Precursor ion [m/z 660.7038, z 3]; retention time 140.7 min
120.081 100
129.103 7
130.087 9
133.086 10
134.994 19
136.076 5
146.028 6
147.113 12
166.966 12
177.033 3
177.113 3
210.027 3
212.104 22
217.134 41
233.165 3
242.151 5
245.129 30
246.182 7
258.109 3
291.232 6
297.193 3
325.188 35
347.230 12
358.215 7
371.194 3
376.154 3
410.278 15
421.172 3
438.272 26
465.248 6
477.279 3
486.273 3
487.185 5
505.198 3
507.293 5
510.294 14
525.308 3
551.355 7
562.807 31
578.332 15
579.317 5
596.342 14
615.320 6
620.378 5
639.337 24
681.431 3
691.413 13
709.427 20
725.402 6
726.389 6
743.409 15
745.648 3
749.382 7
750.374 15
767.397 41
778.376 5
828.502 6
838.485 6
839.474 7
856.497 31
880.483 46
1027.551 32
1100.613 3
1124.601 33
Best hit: IPNILSAFPFLQEYTVK (prob. 0.99)
PTMs: none; Molecular formula: C96H146N20O25; Precursor mass error: +6.4 ppm; Backbone bonds with an ion: 13 of 16; Protein match: Glutathione S-transferase A4 (GSTA4, O15217); Organism: Homo sapiens
Fragment annotation: 120.081 -> imm F | 129.103 -> y(1)-H2O | 130.087 -> y(1)-NH3 | 136.076 -> imm Y | 147.113 -> y(1) | 212.104 -> internal-PN | 217.134 -> internal-FP-CO | 242.151 -> internal-LQ | 245.129 -> internal-FP | 246.182 -> y(2) | 258.109 -> internal-QE | 297.193 -> a(3) | 325.188 -> b(3) | 347.230 -> y(3) | 358.215 -> internal-PFL | 371.194 -> internal-LQE | 410.278 -> a(4) | 421.172 -> internal-QEY | 438.272 -> b(4) | 486.273 -> internal-PFLQ | 510.294 -> y(4) | 525.308 -> internal-PNILS | 551.355 -> b(5) | 562.807 -> y(9)²⁺ | 596.342 -> internal-PNILSA | 615.320 -> internal-PFLQE | 620.378 -> b(6)-H2O | 639.337 -> y(5) | 681.431 -> a(7) | 691.413 -> b(7)-H2O | 709.427 -> b(7) | 749.382 -> y(6)-H2O | 750.374 -> y(6)-NH3 | 767.397 -> y(6) | 778.376 -> internal-PFLQEY | 828.502 -> a(8) | 838.485 -> b(8)-H2O | 839.474 -> b(8)-NH3 | 856.497 -> b(8) | 880.483 -> y(7) | 1027.551 -> y(8) | 1100.613 -> b(10) | 1124.601 -> y(9)

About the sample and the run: Species sampled: Homo sapiens. The sample: strain: HEK293; material: cells; method: affinity purification LC-MS/MS, Q Exactive; treatment: GST control bait. Digestion of the proteins employed trypsin. Fragmentation mode: HCD.